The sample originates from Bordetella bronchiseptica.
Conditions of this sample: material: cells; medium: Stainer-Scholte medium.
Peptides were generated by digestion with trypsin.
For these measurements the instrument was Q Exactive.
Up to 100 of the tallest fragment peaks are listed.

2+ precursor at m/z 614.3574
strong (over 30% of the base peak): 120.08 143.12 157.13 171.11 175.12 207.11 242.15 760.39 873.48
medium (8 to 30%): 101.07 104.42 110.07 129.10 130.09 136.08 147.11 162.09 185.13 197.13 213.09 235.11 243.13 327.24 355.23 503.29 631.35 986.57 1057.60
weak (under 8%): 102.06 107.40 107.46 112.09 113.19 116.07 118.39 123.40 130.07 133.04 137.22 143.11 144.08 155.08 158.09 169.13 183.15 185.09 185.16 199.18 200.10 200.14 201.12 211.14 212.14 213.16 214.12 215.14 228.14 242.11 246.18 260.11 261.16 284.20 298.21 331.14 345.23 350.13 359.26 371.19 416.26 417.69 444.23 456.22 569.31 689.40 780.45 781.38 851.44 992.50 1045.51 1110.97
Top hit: AVAILEQSAAVR (confidence 99%)
Molecular formula: C53H94N16O17
Error: +1.6 ppm
Explained intensity: 43%
Backbone bonds with an ion: 9 of 11
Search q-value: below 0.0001
Protein: N-acetyltransferase YedL (L490_1479, A0ABR4R9S2)
Residues: 229-240
Order taken from the database: A1-V2, A10-V11
Annotation:
- 101.07: imm. Q
- 102.06: imm. E
- 112.09: imm. R-NH3
- 143.12: a2
- 158.09: y1-NH3
- 171.11: b2
- 175.12: y1
- 242.15: b3
- 284.20: int VAI
- 298.21: int AIL
- 327.24: a4
- 345.23: y3
- 355.23: b4
- 371.19: int LEQ
- 416.26: y4
- 503.29: y5
- 631.35: y6
- 760.39: y7
- 873.48: y8
- 986.57: y9
- 1057.60: y10
Another precursor seems to contribute: SFDSTAC[Carbamidomethyl]VIVK, charge 2, m/z 613.81; its peaks: y1 147.11, b2 235.11, y2 246.18, b3 350.13, y3 359.26, y6 689.40, y9 992.50